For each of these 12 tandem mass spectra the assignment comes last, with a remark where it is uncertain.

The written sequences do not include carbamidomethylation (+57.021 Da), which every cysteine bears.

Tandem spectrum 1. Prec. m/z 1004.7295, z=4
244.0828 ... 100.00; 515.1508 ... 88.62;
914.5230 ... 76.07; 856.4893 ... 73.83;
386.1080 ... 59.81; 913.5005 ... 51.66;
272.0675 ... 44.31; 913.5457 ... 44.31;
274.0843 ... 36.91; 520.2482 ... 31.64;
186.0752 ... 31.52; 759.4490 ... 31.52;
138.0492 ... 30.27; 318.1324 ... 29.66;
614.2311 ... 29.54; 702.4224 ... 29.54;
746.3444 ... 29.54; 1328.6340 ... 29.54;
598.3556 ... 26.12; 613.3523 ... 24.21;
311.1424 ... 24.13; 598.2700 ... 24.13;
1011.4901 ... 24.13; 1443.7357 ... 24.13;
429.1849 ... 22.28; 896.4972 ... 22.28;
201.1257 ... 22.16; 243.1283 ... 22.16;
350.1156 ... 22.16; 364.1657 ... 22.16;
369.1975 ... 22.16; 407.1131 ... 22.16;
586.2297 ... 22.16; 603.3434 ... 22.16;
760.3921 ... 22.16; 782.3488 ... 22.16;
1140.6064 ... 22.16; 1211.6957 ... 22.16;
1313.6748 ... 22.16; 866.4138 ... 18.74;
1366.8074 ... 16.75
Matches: {"(pyro)-QCNEVEPGYYFATLDHYLYEAEEANLGPGVSIVER": 0.90}
Elemental formula: C180H259N43O60S
Explained intensity: 36%
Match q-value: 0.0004
Protein: Laminin subunit beta-1 (LAMB1, P07942)
Interpreted peaks:
272.0675 b2
386.1080 b3
515.1508 b4
586.2297 a5
603.3434 y5
614.2311 b5
702.4224 y6
759.4490 y7
856.4893 y8
896.4972 y9-NH3
913.5005 y9
1211.6957 y12

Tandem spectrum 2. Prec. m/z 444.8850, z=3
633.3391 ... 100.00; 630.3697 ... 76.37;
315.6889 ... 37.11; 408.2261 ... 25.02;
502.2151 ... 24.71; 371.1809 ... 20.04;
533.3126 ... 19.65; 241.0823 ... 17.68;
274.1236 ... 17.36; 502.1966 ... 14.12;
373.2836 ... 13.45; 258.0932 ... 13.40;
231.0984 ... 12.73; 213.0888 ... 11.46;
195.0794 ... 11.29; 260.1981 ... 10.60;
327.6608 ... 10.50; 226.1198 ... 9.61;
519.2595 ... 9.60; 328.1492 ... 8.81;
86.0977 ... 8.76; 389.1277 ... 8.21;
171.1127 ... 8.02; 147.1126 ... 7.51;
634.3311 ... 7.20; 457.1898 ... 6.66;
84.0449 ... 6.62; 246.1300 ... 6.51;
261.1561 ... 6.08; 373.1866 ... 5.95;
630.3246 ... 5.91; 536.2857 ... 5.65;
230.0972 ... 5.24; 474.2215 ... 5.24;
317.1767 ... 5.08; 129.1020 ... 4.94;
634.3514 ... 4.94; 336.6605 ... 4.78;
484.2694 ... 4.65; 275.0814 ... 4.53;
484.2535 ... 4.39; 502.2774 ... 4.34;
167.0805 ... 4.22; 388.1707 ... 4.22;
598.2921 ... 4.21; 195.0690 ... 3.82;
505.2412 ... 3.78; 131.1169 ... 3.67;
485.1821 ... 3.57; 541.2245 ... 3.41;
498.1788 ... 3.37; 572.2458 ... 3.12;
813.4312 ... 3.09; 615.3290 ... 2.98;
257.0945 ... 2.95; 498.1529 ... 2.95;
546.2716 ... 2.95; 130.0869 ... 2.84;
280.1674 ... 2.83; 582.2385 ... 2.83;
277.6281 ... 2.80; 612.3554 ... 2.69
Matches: {"LCNNPTPQFGGK": 0.99}
Elemental formula: C57H89N17O18S
Explained intensity: 39%
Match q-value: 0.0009
Protein: Thrombospondin-1 (THBS1, P07996)
Interpreted peaks:
84.0449 imm(Q-NH3)
86.0977 imm(L/I)
129.1020 y1-H2O
130.0869 y1-NH3
147.1126 y1
246.1300 a2
261.1561 y3
274.1236 b2
317.1767 y6²⁺
373.1866 internal-PQF
388.1707 b3
389.1277 internal-CNN
408.2261 y4
485.1821 b4-NH3
502.2151 b4
519.2595 y5-NH3
536.2857 y5
582.2385 b5-NH3
633.3391 y6
813.4312 y8-H2O

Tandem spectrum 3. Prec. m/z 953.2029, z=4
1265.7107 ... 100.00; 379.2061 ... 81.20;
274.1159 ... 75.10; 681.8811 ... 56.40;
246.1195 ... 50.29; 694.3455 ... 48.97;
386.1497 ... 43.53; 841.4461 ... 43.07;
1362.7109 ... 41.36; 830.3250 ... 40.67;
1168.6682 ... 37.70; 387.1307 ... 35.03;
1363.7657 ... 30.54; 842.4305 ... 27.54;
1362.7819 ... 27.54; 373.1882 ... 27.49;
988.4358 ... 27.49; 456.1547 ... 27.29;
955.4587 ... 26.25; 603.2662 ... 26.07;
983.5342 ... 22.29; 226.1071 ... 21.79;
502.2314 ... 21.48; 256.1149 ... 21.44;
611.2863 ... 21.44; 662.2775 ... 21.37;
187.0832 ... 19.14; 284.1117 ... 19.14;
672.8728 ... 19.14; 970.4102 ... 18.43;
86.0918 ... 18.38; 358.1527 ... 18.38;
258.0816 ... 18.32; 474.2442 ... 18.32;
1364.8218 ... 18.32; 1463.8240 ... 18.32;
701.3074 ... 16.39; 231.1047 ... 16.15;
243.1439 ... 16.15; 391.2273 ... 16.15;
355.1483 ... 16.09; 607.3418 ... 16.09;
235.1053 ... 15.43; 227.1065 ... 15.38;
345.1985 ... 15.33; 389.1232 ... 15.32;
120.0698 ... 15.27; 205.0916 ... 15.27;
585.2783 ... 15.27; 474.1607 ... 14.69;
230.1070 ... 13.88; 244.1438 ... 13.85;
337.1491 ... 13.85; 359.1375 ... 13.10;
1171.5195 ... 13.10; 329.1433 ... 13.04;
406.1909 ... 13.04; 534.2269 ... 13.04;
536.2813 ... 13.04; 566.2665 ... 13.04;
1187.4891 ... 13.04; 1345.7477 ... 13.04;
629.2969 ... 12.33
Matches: {"SWVEEPCESINEPQCPAGFETPPTLLFSLDGFR": 0.60}
Interpreted peaks:
246.1195 a2
274.1159 b2
345.1985 a3
373.1882 b3
379.2061 y3
386.1497 internal-PQC
502.2314 b4
672.8728 y12-H2O²⁺
681.8811 y12²⁺
694.3455 y6
1265.7107 y11

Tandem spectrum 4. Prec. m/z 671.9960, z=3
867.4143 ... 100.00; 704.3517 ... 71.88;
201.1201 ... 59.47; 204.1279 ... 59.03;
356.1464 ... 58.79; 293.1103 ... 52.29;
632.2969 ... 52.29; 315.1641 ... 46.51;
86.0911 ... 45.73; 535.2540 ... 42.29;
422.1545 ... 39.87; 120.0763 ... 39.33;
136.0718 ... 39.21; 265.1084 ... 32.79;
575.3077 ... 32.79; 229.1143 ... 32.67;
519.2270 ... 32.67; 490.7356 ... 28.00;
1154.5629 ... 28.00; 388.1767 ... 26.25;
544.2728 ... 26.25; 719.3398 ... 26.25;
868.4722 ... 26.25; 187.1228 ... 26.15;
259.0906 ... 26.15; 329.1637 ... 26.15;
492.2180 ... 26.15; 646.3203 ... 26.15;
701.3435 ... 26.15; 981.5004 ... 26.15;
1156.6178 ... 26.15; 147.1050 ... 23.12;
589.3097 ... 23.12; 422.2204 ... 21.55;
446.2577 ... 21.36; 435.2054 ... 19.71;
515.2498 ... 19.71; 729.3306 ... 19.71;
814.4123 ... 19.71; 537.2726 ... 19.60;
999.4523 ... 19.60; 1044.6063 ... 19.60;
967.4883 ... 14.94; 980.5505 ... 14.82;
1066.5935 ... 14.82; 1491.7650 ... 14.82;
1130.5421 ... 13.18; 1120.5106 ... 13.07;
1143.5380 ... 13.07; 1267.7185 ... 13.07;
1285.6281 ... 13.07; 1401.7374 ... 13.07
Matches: {"DLPEEYLSSIYEEIEGK": 0.90}
Elemental formula: C90H136N18O34
Explained intensity: 32%
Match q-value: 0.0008
Protein: Brefeldin A-inhibited guanine nucleotide-exchange protein 2 (ARFGEF2, Q9Y6D5)
Interpreted peaks:
201.1201 a2
315.1641 y3-H2O
356.1464 internal-PEE
422.1545 internal-EEY
446.2577 y4
575.3077 y5
632.2969 internal-PEEYL
704.3517 y6
867.4143 y7
1154.5629 y10

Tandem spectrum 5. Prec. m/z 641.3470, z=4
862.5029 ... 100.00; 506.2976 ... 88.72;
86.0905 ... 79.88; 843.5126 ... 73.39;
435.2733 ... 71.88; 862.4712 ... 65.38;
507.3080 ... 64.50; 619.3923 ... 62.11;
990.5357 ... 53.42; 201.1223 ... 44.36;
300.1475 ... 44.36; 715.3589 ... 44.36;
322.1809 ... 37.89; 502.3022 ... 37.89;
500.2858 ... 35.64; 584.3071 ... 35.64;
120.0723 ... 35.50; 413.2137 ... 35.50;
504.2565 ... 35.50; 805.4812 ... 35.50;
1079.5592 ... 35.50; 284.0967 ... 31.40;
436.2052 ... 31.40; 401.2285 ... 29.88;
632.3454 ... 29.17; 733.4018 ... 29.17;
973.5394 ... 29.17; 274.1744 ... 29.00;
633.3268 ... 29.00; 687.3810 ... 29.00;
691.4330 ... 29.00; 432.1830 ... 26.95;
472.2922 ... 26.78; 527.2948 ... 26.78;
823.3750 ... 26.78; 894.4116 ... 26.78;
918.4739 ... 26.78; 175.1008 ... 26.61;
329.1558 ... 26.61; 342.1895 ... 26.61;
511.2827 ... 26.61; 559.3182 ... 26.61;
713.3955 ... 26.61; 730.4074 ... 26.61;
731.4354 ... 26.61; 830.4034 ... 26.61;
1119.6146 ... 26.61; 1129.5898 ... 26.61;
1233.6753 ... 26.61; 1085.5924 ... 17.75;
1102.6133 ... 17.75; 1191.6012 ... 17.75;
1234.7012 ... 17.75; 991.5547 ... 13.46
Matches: {"VNTFSALANIDLALEQGDALALFR": 0.90}
Elemental formula: C115H184N30O36
Explained intensity: 16%
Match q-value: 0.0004
Protein: Ras GTPase-activating-like protein IQGAP1 (IQGAP1, P46940)
Interpreted peaks:
435.2733 y3
619.3923 y5
733.4018 b7
862.4712 y8
918.4739 b9
990.5357 y9

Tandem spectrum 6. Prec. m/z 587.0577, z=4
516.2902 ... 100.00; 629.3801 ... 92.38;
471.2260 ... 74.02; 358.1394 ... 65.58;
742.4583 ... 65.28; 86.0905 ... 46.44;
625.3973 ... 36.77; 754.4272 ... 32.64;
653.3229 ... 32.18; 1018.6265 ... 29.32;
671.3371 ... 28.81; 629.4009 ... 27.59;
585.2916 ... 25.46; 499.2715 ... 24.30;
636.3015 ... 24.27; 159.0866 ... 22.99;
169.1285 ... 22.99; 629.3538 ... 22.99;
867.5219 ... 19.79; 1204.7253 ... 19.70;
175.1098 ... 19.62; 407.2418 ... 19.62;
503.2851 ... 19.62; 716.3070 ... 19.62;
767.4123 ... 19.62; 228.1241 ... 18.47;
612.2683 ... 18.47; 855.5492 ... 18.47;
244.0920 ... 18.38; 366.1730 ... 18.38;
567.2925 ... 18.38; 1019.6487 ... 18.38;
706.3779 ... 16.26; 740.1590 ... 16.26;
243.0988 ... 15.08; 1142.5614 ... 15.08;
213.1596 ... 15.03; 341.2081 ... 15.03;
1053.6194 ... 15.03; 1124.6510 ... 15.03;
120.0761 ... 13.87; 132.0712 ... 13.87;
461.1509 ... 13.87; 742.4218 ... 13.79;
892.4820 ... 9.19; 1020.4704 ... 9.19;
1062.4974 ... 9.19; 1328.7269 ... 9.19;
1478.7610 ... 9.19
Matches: {"DQNLLSPVNCWYLLLNQVR": 0.99}
Elemental formula: C105H165N29O30S
Explained intensity: 42%
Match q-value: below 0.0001
Protein: SLIT-ROBO Rho GTPase-activating protein 1 (SRGAP1, Q7Z6B7)
Interpreted peaks:
244.0920 b2
358.1394 b3
471.2260 b4
499.2715 y4-NH3
516.2902 y4
629.3801 y5
653.3229 b6-H2O
671.3371 b6
742.4583 y6
855.5492 y7
1478.7610 y11

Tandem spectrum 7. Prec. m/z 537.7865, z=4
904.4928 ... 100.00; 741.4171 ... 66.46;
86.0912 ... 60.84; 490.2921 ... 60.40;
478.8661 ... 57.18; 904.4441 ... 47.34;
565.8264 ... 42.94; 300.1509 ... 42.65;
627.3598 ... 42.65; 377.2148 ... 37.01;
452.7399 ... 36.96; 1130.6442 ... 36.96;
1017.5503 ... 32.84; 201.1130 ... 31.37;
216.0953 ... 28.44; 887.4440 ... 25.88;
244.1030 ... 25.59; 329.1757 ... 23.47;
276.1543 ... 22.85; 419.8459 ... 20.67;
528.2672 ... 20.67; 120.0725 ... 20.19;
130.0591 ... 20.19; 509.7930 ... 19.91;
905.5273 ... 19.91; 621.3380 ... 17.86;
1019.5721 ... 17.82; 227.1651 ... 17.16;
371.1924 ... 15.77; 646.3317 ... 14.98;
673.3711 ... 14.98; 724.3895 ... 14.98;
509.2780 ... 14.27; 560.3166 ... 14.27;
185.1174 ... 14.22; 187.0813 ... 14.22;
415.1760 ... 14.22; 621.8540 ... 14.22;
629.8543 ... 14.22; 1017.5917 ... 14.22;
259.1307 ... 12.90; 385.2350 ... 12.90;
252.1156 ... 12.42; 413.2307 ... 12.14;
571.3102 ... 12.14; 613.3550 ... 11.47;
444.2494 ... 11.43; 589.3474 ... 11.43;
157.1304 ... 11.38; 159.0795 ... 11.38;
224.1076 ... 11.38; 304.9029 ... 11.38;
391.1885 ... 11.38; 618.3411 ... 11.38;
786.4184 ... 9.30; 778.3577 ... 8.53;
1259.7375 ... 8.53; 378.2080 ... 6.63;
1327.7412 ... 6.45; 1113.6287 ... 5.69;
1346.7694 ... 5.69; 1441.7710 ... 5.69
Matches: {"LADLFGWSQLIYNHITTR": 0.99}
Elemental formula: C100H150N26O27
Explained intensity: 40%
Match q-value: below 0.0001
Protein: Alpha-adducin (ADD1, P35611)
Interpreted peaks:
157.1304 a2
300.1509 b3
377.2148 y3
415.1760 internal-YNH
452.7399 y7²⁺
490.2921 y4
509.2780 y8²⁺
560.3166 b5
565.8264 y9²⁺
621.3380 y10-NH3²⁺
627.3598 y5
629.8543 y10²⁺
673.3711 y11²⁺
724.3895 y6-NH3
741.4171 y6
786.4184 y13-NH3²⁺
887.4440 y7-NH3
1017.5503 y8
1113.6287 y9-NH3
1130.6442 y9
1327.7412 y11-H2O

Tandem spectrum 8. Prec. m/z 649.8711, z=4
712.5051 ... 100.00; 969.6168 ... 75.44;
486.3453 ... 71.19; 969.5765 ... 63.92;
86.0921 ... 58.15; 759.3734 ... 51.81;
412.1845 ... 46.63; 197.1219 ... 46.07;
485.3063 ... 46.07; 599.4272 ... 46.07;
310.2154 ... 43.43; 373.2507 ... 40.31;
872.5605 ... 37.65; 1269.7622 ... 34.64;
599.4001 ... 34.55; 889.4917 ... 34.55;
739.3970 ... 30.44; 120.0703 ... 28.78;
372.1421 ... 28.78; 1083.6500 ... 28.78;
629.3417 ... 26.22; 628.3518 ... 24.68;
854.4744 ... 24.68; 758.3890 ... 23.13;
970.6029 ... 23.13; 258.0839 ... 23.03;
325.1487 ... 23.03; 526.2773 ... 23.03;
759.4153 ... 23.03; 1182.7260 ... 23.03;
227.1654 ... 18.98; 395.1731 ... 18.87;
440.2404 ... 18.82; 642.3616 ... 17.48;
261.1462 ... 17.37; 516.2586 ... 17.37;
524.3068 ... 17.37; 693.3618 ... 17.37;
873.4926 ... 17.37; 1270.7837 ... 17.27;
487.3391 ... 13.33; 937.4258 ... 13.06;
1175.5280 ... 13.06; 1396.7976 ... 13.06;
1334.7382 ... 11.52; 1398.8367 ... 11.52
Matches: {"QNVSSLFLPVIESVNPCLILVVR": 0.90}
Elemental formula: C118H198N30O33S
Explained intensity: 51%
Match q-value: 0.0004
Protein: Probable E3 ubiquitin-protein ligase HERC4 (HERC4, Q5GLZ8)
Interpreted peaks:
310.2154 internal-LPV
325.1487 b3-NH3
373.2507 y3
412.1845 b4-NH3
485.3063 y8²⁺
486.3453 y4
599.4272 y5
629.3417 b6
712.5051 y6
758.3890 b7-H2O
759.3734 b7-NH3
872.5605 y7
889.4917 b8
969.5765 y8
1083.6500 y9
1182.7260 y10
1269.7622 y11

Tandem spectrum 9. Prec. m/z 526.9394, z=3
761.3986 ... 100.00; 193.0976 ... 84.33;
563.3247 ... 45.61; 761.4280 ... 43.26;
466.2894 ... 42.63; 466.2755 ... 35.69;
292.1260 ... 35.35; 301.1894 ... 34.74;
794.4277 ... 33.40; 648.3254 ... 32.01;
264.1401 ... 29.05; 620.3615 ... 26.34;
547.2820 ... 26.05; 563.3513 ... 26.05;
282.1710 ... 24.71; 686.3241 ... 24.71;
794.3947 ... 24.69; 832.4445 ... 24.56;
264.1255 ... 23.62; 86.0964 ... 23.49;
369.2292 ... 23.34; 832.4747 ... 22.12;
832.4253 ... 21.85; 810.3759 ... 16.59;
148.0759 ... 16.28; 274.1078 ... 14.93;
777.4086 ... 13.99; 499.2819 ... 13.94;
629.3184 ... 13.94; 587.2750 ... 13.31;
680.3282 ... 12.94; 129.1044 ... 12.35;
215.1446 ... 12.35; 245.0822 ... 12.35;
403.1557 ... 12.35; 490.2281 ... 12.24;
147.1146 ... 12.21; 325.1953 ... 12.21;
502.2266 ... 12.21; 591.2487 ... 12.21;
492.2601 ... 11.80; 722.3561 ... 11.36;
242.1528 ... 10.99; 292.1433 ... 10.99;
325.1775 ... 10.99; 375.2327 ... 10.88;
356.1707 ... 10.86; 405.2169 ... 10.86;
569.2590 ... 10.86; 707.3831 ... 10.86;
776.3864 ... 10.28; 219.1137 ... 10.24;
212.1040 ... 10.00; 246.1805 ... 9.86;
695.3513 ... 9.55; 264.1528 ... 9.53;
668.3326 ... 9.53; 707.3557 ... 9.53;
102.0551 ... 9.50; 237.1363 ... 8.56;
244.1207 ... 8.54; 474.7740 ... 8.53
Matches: {"LQGAVCGVSSGPPPPR": 0.99}
Elemental formula: C67H111N21O21S
Explained intensity: 24%
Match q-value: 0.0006
Protein: C-type mannose receptor 2 (MRC2, Q9UBG0)
Interpreted peaks:
86.0964 imm(L/I)
242.1528 b2
282.1710 y5²⁺
369.2292 y3
466.2755 y4
563.3247 y5
620.3615 y6
629.3184 b6
668.3326 b7-H2O
686.3241 b7
707.3831 y7
777.4086 y8-NH3
794.4277 y8

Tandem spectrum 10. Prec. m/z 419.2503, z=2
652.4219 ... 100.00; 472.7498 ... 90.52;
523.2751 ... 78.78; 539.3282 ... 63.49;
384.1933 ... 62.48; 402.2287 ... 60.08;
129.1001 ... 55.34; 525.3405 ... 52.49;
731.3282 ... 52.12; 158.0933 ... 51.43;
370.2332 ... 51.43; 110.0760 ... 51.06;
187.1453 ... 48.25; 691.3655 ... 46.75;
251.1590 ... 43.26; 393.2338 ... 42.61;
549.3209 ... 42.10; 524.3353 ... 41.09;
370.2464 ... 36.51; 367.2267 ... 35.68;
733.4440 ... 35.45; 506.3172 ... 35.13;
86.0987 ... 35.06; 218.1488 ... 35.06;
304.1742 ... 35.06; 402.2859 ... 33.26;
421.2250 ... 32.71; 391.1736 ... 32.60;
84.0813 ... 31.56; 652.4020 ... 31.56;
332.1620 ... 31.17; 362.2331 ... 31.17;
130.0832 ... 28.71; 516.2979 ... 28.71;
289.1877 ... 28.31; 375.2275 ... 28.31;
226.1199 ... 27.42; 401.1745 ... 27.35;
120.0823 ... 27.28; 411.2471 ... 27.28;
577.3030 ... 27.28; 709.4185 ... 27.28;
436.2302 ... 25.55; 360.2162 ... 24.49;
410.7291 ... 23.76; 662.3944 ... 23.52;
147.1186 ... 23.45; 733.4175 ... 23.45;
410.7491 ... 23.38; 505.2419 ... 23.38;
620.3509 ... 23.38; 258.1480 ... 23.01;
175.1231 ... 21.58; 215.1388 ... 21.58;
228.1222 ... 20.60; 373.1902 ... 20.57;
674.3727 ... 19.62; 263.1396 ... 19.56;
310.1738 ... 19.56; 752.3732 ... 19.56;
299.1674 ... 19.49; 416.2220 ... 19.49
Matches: {"NALHLAAK": 0.99}
Elemental formula: C37H64N12O10
Explained intensity: 23%
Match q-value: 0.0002
Interpreted peaks:
84.0813 imm(K-NH3)
86.0987 imm(L/I)
158.0933 a2
218.1488 y2
289.1877 y3
299.1674 b3
362.2331 y7²⁺
436.2302 b4
539.3282 y5
549.3209 b5
620.3509 b6
652.4219 y6
674.3727 b7-NH3

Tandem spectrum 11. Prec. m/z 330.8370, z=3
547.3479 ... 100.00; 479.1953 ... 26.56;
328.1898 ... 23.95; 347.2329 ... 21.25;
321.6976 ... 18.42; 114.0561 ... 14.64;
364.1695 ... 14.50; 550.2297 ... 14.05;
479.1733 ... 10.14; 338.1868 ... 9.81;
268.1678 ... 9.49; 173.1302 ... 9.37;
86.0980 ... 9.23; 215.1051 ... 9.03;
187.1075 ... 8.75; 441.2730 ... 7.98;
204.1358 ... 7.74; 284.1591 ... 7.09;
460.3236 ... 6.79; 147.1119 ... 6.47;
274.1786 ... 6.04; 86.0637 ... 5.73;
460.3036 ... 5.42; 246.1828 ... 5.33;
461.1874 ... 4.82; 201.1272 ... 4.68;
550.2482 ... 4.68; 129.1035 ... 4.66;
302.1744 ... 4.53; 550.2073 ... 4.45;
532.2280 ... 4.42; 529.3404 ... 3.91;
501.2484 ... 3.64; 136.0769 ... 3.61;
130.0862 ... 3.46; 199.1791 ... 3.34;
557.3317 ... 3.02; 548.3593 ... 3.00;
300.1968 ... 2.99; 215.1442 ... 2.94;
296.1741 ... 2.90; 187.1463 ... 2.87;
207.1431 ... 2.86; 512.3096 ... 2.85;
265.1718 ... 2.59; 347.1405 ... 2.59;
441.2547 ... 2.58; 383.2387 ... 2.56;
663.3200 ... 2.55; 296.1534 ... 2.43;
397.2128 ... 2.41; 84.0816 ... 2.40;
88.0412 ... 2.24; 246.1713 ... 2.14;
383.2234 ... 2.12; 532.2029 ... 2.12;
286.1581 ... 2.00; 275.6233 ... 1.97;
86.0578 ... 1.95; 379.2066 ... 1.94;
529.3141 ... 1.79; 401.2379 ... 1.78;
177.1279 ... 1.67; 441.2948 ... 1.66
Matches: {"DVIIADCGK": 0.99}
Elemental formula: C41H71N11O15S
Explained intensity: 34%
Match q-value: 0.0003
Protein: Peptidyl-prolyl cis-trans isomerase B (PPIB, P23284)
Interpreted peaks:
84.0816 imm(K-NH3)
86.0980 imm(L/I)
88.0412 a1
129.1035 y1-H2O
130.0862 y1-NH3
147.1119 y1
187.1075 a2
204.1358 y2
215.1051 b2
275.6233 y5²⁺
300.1968 a3
328.1898 b3
347.1405 y3-NH3
364.1695 y3
441.2730 b4
461.1874 y4-H2O
479.1953 y4
512.3096 b5
532.2280 y5-H2O
550.2297 y5
663.3200 y6

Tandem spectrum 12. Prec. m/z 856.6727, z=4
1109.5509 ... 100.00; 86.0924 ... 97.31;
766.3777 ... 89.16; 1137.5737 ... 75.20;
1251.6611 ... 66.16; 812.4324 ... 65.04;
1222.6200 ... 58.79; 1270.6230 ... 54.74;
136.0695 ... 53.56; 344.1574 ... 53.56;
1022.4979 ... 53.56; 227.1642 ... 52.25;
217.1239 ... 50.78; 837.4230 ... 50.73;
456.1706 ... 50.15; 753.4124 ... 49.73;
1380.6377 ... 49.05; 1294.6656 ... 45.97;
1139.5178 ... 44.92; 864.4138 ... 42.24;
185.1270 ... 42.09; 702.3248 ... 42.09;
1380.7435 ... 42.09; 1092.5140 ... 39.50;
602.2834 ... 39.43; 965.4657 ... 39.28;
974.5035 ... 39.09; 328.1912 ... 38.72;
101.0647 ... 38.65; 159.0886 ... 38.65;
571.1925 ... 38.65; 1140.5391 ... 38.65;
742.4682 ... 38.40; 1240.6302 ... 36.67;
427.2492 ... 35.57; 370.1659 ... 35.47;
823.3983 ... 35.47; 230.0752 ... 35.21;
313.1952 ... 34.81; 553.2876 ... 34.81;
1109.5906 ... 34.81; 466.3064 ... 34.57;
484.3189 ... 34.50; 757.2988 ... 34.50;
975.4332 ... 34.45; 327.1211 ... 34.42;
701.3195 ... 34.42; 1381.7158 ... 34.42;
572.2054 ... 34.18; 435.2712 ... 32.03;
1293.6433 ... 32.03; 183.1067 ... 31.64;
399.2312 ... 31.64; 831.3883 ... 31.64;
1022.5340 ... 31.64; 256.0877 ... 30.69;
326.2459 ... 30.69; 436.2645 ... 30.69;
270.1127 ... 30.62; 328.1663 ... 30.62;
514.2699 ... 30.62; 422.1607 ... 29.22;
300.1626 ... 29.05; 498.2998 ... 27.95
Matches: {"LLVISAPNDEDWAYSQQLSALSGQACNFGLR": 0.60}
Interpreted peaks:
326.2459 b3
766.3777 y6
837.4230 y7
965.4657 y8
1022.4979 y9
1092.5140 y10-NH3
1222.6200 y11
1293.6433 y12

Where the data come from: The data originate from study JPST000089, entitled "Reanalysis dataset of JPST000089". The sample comes from Homo sapiens. Protease for the digest: trypsin. The spectra were recorded on TripleTOF 5600.